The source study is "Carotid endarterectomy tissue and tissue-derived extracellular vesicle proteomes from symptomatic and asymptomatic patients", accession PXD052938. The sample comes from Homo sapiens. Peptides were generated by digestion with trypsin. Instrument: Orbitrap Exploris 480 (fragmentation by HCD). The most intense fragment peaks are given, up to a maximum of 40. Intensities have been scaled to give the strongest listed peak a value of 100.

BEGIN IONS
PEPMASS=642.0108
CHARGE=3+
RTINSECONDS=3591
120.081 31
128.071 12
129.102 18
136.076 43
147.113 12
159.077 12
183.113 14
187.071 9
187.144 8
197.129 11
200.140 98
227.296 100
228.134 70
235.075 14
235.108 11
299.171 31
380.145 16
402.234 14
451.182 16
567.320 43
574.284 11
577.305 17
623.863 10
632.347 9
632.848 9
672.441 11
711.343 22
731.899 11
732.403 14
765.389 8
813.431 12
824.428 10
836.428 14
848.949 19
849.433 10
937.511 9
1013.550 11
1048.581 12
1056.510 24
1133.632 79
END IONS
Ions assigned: {"y1+ +K": 147.113, "y4+ +GPT": 402.234, "y6+ +GN(+0.98)": 574.284, "y7+ +H": 711.343, "y8+ +I": 824.428, "y9+ +L": 937.511, "y11+ +PV": 1133.632, "y11++": 567.320, "y12++ +L": 623.863, "y14++ +DT": 731.899, "y15++ +Y": 813.431, "y16++ +A": 848.949, "b2+ +NL": 228.134, "b3+ +A": 299.171, "y1-H2O+": 129.102, "a2+": 200.140, "int PV": 197.129, "int AY": 235.108, "int YDT": 380.145, "int AYDT": 451.182, "imm Y": 136.076, "y14++ isotope": 732.403}
Interpretation: NLAYDTLPVLIHGN(+0.98)GPTK
Probability correct: 0.98
Close rivals: nothing close
Modified residues: deamidation on N14
Formula: C87H138N22O27
Error: +0.2 ppm
Share of listed intensity explained: 64%
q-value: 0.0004
Source protein: Procollagen-lysine,2-oxoglutarate 5-dioxygenase 1 (PLOD1, Q02809)
Protein positions: 230-247
Protein's organism: Homo sapiens
Order taken from the database: N1-L2, D5-T6, P8-V9, G13-N14, G15-T17